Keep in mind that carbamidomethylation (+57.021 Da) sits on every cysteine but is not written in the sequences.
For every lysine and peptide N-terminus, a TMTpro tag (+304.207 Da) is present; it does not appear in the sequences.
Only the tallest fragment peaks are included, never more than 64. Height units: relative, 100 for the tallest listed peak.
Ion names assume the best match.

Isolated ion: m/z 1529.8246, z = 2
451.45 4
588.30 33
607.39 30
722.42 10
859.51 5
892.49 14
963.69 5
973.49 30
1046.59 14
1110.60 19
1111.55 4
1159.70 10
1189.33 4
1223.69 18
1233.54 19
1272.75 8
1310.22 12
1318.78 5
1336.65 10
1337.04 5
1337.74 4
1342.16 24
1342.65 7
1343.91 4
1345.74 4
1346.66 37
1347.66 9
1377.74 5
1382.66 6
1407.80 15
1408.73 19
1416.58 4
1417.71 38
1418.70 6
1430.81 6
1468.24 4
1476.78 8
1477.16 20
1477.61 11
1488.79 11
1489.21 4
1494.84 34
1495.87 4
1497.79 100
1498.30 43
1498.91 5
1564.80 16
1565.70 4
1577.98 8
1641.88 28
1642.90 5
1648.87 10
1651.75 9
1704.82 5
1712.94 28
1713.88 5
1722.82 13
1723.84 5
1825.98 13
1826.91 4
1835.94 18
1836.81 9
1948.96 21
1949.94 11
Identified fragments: 451.45 -> y1 +K | 607.39 -> y3 +GV | 722.42 -> y4 +D | 892.49 -> y6 +GL | 963.69 -> y7 +A | 1110.60 -> y8 +M[Oxidation] | 1223.69 -> y9 +L | 1336.65 -> y10 +L | 1407.80 -> y11 +A | 1494.84 -> y12 +S | 1641.88 -> y13 +F | 1712.94 -> y14 +A | 1825.98 -> y15 +L | 1342.16 -> y23^2 | 588.30 -> b3 +APD | 859.51 -> b6 +PSS | 973.49 -> b7 +N | 1233.54 -> b9 +PY | 1346.66 -> b10 +L | 1417.71 -> b11 +A | 1564.80 -> b12 +F | 1651.75 -> b13 +S | 1722.82 -> b14 +A | 1835.94 -> b15 +L | 1948.96 -> b16 +L | 1476.78 -> y12-H2O | 1704.82 -> b14-H2O | 1111.55 -> y8 M+1 | 1347.66 -> b10 M+1 | 1418.70 -> b11 M+1 | 1495.87 -> y12 M+1 | 1565.70 -> b12 M+1 | 1642.90 -> y13 M+1 | 1713.88 -> y14 M+1 | 1723.84 -> b14 M+1 | 1826.91 -> y15 M+1 | 1836.81 -> b15 M+1 | 1949.94 -> b16 M+1
Candidate peptides:
1. APDPSSNPYLAFSALLM[Oxidation]AGLDGVK (prob. 99%)
Modified residues: oxidation on M17; Monoisotopic mass: 3057.6342 Da; Mass error: +0.1 ppm; Intensity explained: 63%; Protein: Glutamine synthetase (KY5_2186, A0A291Q6Z0); Taxon: Streptomyces formicae; Precursor neutral mass: 3057.635 Da; Stretches of unproven order: P2-D3, P4-S6, P8-Y9, G19-L20, G22-V23

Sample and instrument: The sample was sourced from Streptomyces formicae. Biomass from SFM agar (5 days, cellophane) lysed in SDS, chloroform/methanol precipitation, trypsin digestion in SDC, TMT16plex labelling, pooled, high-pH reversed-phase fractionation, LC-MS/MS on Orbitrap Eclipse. The digestion used trypsin. Spectra were acquired by CID fragmentation; the instrument was Orbitrap Eclipse. Expect fragment mass errors of up to 0.5 m/z.